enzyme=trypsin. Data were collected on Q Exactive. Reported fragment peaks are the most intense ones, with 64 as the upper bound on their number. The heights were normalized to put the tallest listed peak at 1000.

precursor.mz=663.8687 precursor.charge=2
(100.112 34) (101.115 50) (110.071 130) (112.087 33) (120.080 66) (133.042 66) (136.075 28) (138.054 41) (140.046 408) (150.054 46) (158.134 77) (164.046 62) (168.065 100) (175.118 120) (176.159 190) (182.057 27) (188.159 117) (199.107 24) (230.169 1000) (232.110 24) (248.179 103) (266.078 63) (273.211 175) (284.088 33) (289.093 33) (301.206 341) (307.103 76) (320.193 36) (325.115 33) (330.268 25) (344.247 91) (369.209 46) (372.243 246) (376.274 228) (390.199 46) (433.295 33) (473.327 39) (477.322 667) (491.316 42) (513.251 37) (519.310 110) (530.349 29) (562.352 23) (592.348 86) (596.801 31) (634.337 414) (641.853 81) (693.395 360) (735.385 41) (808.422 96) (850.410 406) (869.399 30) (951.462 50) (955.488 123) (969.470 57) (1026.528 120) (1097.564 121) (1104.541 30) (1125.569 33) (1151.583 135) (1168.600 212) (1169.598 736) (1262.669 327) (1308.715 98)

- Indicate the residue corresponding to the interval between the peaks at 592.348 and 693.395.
  The gap equals 101.047 and corresponds to threonine (T), which has a residue mass of 101.048.

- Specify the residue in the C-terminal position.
  K, lysine.

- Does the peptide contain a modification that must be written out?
  Yes. Modification list: a TMT 6/10/11-plex tag on the N-terminus and a TMT 6/10/11-plex tag on K8.

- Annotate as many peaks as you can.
  120.080 -> F immonium, 230.169 -> tag ion, 273.211 -> a1, 301.206 -> b1, 344.247 -> a2, 372.243 -> b2, 376.274 -> y1, 477.322 -> y2, 491.316 -> a3, 519.310 -> b3, 592.348 -> y3, 634.337 -> b4, 693.395 -> y4, 735.385 -> b5, 808.422 -> y5, 850.410 -> b6, 951.462 -> b7, 955.488 -> y6, 1026.528 -> y7

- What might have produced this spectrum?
  1) [TMT6plex]-AAFDTDTK[TMT6plex] | 0.99

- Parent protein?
  Tr-type G domain-containing protein (NEMVEDRAFT_v1g85083, A7RKR5), residues 100 to 107; it is shared, with other genes numbering 1.

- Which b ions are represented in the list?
  b1, b2, b3, b4, b5, b6 and b7.